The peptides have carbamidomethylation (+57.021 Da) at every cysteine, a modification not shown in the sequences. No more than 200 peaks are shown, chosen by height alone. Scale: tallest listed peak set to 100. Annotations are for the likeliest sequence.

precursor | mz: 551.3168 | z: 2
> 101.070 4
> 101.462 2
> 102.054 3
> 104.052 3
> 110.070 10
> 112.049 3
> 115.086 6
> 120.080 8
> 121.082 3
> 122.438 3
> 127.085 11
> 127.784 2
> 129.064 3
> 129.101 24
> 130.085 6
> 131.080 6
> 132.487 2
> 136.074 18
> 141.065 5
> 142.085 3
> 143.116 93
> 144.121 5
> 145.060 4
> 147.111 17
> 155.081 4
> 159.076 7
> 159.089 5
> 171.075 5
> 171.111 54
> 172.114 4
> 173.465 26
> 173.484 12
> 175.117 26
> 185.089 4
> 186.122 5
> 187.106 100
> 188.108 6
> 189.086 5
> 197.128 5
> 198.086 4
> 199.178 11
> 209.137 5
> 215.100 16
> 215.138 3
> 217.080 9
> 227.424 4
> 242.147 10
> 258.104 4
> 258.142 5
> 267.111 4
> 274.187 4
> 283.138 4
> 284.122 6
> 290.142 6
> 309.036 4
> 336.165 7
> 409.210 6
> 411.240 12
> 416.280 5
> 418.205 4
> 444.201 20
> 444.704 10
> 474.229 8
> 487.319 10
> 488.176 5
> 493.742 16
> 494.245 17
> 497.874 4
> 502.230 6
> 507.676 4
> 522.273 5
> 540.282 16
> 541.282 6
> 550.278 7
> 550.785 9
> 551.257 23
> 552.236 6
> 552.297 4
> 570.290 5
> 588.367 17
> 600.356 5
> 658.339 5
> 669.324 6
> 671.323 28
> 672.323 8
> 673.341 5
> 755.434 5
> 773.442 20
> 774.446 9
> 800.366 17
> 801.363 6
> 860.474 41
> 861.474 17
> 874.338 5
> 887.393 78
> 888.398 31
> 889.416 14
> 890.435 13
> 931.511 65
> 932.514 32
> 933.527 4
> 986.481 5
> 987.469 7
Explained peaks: 147.111 = y1 +K, 416.280 = y4 +GLV, 487.319 = y5 +A, 588.367 = y6 +T, 773.442 = y8 +GQ, 860.474 = y9 +S, 931.511 = y10 +A, 171.111 = b2 +AV, 242.147 = b3 +A, 129.101 = y1-H2O, 130.085 = y1-NH3, 755.434 = y8-H2O, 143.116 = a2, 258.142 = int VAS, 101.070 = imm Q, 144.121 = a2+i, 172.114 = b2+i, 774.446 = y8+i, 861.474 = y9+i, 932.514 = y10+i
Match: AVASGQTAGLVK
Match confidence: 0.99
Mods: none | Monoisotopic mass: 1100.6190 Da | Precursor mass error: +0.1 ppm | Matched intensity: 35% | Backbone bonds with an ion: 7 of 11 | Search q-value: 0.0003 | Precursor neutral mass: 1100.619 Da
Probably co-isolated: DVSEMEHVR (2+), giving 175.117 = y1, 215.100 = b2, 274.187 = y2, 411.240 = y3, 540.282 = y4, 671.323 = y5, 800.366 = y6, 887.393 = y7

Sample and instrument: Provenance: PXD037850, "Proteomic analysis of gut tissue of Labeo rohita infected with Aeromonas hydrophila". This sample is of Labeo rohita origin. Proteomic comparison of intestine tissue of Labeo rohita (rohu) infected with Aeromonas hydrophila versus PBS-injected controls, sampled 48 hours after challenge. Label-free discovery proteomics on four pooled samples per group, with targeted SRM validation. Experimental condition: material: intestine tissue; treatment: vehicle (PBS injection); time: 48 hours post infection. Digestion protease: trypsin. Run on Orbitrap Fusion, fragmented with HCD.